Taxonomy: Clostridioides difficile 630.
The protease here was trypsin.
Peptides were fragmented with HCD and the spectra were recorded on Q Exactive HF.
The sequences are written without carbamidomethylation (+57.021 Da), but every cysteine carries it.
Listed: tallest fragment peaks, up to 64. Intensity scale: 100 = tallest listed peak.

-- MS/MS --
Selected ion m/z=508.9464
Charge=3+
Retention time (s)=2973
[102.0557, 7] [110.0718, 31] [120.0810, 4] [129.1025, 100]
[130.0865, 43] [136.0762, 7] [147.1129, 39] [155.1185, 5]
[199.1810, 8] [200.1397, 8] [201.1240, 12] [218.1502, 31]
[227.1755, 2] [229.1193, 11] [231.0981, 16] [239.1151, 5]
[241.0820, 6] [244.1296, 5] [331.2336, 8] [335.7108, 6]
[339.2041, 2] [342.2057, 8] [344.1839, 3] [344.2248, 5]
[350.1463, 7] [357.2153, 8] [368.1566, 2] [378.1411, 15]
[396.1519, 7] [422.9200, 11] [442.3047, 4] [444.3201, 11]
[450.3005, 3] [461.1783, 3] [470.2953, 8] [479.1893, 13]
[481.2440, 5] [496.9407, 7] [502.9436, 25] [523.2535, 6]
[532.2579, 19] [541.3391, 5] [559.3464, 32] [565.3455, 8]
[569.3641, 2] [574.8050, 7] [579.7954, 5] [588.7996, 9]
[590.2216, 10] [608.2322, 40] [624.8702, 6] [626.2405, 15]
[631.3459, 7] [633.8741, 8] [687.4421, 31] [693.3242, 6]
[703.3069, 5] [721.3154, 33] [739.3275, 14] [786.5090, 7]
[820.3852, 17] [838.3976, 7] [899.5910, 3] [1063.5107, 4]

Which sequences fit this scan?
EEHTELVKDLIAK (secure, 99%)

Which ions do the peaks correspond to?
mz,ion
102.0557,a1
110.0718,imm. H
129.1025,y1-H2O
130.0865,y1-NH3
147.1129,y1
199.1810,internal LI-CO
200.1397,y2-H2O
201.1240,y2-NH3
218.1502,y2
227.1755,internal LI
229.1193,internal DL
231.0981,a2
239.1151,internal HT
241.0820,b2-H2O
244.1296,internal KD
331.2336,y3
335.7108,y6-NH3 2+
342.2057,internal ELV
344.1839,internal TEL
344.2248,y6 2+
357.2153,internal KDL
368.1566,a3
378.1411,b3-H2O
396.1519,b3
422.9200,y11 3+
444.3201,y4
450.3005,y8 2+
470.2953,internal ELVK
479.1893,b4-H2O
481.2440,internal HTEL
502.9436,parent-H2O 3+
532.2579,b9-H2O 2+
541.3391,y5-H2O
559.3464,y5
565.3455,y10 2+
588.7996,b10-H2O 2+
608.2322,b5-H2O
624.8702,y11-H2O 2+
626.2405,b5
633.8741,y11 2+
687.4421,y6
721.3154,b6-H2O
739.3275,b6
786.5090,y7
820.3852,b7-H2O
838.3976,b7
899.5910,y8
1063.5107,b9-H2O